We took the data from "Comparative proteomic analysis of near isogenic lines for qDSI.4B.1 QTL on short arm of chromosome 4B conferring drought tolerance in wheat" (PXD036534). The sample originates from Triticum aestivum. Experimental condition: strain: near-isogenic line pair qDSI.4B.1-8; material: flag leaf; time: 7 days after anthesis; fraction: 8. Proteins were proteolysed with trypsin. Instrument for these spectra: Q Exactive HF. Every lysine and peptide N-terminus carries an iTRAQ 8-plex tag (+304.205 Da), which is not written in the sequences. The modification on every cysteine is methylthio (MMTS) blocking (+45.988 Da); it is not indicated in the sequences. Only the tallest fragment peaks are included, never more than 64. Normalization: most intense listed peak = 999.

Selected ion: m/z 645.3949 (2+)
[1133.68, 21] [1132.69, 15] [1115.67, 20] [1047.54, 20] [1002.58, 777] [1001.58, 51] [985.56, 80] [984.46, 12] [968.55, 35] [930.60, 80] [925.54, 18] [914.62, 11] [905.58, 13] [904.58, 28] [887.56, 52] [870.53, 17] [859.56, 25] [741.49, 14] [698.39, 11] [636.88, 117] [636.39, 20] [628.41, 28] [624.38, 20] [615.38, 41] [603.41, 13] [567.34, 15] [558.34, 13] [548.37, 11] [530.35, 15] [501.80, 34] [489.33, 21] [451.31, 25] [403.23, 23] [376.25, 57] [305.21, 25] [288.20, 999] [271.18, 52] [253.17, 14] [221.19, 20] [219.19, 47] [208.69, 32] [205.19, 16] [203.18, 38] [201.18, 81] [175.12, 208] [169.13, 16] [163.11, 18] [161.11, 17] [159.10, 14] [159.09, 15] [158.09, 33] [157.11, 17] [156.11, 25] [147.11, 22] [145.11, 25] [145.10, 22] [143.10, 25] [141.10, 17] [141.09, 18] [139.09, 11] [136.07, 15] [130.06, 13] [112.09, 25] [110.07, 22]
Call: ALRLEDLR
Conf.: strong, 95%
Modified residues: only the fixed ones
Calculated monoisotopic mass: 1288.7770 Da
Share of listed intensity explained: 73%
Bond coverage: 5 of 7
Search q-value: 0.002
Observed mass: 1288.775 Da
Stretches of unproven order: R3-E5
What each peak is: y(1) 175.12 | y(2) 288.20 | y(3) 403.23 | b(1) 376.25 | b(2) 489.33 | b(5) 887.56 | b(6) 1002.58 | b(6)(2+) 501.80 | b(7) 1115.67 | b(7)(2+) 558.34 | y(1)-18 157.11 | y(1)-17 158.09 | y(2)-17 271.18 | b(3)-17 628.41 | b(4)-17 741.49 | b(5)-17 870.53 | b(6)-17 985.56 | a(5) 859.56 | precursor-18(2+) 636.39 | precursor-17(2+) 636.88 | imm R-17 112.09 | whole tag 305.21